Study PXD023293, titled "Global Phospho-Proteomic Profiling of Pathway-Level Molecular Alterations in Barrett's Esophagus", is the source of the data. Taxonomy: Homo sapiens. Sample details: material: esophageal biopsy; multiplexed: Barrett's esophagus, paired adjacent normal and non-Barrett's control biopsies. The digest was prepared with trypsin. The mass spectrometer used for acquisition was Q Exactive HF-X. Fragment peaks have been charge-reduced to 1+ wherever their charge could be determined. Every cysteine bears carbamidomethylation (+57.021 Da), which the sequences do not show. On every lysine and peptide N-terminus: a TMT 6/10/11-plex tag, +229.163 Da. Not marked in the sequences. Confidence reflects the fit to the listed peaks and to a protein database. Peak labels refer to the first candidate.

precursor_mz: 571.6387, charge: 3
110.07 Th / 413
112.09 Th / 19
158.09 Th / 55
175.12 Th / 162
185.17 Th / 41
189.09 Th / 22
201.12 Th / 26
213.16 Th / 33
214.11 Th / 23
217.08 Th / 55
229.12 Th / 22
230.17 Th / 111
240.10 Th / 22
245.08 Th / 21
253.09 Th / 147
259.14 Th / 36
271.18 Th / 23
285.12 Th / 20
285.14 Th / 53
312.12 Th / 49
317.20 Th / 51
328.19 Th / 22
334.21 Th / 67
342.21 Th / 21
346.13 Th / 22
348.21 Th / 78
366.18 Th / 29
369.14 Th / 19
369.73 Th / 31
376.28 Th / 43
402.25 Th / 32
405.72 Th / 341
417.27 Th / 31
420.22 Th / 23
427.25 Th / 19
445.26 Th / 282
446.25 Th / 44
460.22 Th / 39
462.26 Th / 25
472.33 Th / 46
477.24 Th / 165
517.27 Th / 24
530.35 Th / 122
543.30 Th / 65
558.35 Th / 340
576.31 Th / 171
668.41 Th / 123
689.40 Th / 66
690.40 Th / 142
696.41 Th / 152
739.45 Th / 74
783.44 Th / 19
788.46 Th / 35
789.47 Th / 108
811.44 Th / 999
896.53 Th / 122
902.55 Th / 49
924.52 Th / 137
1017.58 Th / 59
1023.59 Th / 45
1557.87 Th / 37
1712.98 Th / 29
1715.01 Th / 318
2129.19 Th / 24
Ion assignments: 175.12 -> y1, 402.25 -> y4, 517.27 -> y5, 259.14 -> y5^2+, 317.20 -> b1, 446.25 -> b2, 543.30 -> b3, 158.09 -> y1-17, 112.09 -> Imm-R-17, 230.17 -> cleaved tag
Candidate: SEPPVSEQLDVAGR
Posterior probability: 90%
Competing matches: n/a
Theoretical neutral mass: 1711.8944 Da | Cleavages seen: 6 of 13 | Residues the ladder does not order: P4-L9, V11-G13